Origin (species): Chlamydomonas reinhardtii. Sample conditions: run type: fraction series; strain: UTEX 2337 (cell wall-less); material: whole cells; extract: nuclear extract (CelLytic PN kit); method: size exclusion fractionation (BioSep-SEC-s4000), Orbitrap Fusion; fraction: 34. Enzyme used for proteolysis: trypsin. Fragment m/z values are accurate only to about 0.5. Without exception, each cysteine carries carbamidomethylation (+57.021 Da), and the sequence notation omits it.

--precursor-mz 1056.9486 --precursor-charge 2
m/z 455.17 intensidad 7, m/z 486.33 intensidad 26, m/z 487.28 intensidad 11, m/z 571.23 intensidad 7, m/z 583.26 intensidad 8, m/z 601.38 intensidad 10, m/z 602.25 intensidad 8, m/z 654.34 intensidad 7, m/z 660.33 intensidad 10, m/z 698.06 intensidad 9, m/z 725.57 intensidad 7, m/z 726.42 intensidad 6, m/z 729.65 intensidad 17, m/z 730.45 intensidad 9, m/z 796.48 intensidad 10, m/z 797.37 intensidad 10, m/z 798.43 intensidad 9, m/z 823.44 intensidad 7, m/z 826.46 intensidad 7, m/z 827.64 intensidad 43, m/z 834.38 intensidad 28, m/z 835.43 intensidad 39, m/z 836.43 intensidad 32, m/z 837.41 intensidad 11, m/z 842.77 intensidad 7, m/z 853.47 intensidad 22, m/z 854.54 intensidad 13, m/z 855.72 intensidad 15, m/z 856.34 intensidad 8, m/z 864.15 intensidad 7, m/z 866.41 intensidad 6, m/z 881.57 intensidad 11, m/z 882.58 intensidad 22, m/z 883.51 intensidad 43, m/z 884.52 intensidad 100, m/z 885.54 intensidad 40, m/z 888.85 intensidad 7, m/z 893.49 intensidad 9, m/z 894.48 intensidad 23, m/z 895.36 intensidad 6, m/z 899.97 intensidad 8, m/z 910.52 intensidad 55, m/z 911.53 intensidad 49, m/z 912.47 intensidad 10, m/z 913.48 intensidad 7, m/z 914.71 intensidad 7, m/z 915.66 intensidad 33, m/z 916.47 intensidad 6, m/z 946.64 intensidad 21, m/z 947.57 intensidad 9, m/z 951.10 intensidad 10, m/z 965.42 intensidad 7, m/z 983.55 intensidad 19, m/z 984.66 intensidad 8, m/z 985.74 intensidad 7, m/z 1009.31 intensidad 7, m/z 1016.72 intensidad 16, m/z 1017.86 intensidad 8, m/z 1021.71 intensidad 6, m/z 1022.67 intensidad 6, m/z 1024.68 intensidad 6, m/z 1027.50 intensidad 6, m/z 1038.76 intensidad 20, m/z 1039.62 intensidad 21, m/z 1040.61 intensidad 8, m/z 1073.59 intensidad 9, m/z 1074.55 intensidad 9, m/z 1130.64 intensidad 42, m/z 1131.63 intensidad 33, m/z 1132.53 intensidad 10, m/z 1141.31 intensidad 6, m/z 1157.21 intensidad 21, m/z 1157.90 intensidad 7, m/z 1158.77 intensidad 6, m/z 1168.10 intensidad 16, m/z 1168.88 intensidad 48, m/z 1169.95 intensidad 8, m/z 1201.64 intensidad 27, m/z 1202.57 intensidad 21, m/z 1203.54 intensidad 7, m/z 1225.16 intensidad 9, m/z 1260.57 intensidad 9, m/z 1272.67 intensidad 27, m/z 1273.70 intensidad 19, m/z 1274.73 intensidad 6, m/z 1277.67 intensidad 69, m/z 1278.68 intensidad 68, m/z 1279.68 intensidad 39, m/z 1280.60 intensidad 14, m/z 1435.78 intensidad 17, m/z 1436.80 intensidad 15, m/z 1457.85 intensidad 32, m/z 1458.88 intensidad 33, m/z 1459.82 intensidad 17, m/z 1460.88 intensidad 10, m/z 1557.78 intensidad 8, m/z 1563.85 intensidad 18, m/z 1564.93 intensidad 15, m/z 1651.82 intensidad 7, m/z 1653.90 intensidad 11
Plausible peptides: {"EGEAYGAYAAGGYGAAAYDASK": "firm"}
Calculated mass: 2111.9072 Da | Precursor error: -11.6 ppm | Intensity explained: 31% | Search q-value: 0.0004 | From protein: Uncharacterized protein (CHLRE_01g038850v5, A0A2K3E781) | Organism: Chlamydomonas reinhardtii | Observed mass: 2111.883 Da
Ion assignments: [(583.26, "y5+"), (601.38, "y13++"), (654.34, "y6+"), (660.33, "b7-H2O+"), (725.57, "y7+"), (796.48, "y8+"), (823.44, "b8-H2O+"), (853.47, "y9+"), (854.54, "y9+ isotope"), (864.15, "y18++"), (884.52, "a9+"), (894.48, "b9-H2O+"), (895.36, "b9-H2O+ isotope"), (965.42, "b10-H2O+"), (983.55, "b10+"), (984.66, "b10+ isotope"), (1016.72, "y10+"), (1017.86, "y10+ isotope"), (1022.67, "b11-H2O+"), (1073.59, "y11+"), (1130.64, "y12+"), (1131.63, "y12+ isotope"), (1201.64, "y13+"), (1202.57, "y13+ isotope"), (1260.57, "b13+"), (1272.67, "y14+"), (1273.70, "y14+ isotope"), (1435.78, "y15+"), (1436.80, "y15+ isotope"), (1563.85, "y17+"), (1564.93, "y17+ isotope")]